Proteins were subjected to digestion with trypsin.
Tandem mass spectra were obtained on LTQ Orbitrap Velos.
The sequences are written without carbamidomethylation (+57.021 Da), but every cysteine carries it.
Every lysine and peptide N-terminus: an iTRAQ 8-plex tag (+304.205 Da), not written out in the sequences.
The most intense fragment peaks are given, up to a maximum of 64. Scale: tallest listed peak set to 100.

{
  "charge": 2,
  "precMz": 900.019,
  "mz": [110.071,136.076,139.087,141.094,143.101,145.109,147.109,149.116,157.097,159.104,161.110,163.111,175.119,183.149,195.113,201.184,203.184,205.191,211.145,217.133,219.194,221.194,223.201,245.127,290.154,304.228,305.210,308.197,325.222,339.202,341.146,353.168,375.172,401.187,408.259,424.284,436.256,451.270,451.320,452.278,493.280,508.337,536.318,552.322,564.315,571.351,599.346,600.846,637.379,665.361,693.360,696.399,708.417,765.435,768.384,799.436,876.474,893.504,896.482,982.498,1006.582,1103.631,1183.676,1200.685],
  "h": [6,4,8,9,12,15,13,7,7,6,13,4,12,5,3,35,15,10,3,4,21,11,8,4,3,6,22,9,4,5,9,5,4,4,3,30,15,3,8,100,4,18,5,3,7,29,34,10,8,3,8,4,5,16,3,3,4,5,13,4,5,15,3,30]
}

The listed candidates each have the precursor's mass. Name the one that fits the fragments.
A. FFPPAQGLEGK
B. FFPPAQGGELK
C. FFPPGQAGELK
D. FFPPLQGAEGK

D; FFPPLQGAEGK.

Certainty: 99%
Interpreted peaks:
| m/z | ion |
|---|---|
| 451.320 | y(1) |
| 508.337 | y(2) |
| 637.379 | y(3) |
| 708.417 | y(4) |
| 765.435 | y(5) |
| 893.504 | y(6) |
| 1006.582 | y(7) |
| 1103.631 | y(8) |
| 552.322 | y(8)^2 |
| 1200.685 | y(9) |
| 600.846 | y(9)^2 |
| 452.278 | b(1) |
| 599.346 | b(2) |
| 696.399 | b(3) |
| 876.474 | y(6)-NH3 |
| 424.284 | a(1) |
| 571.351 | a(2) |
| 183.149 | internal-PL-CO |
| 195.113 | internal-PP |
| 211.145 | internal-PL |
| 217.133 | internal-FP-CO |
| 245.127 | internal-FP |
| 308.197 | internal-PPL |
| 339.202 | internal-PLQ |
| 436.256 | internal-PPLQ |
| 564.315 | internal-PPLQGA |
| 305.210 | tag ion |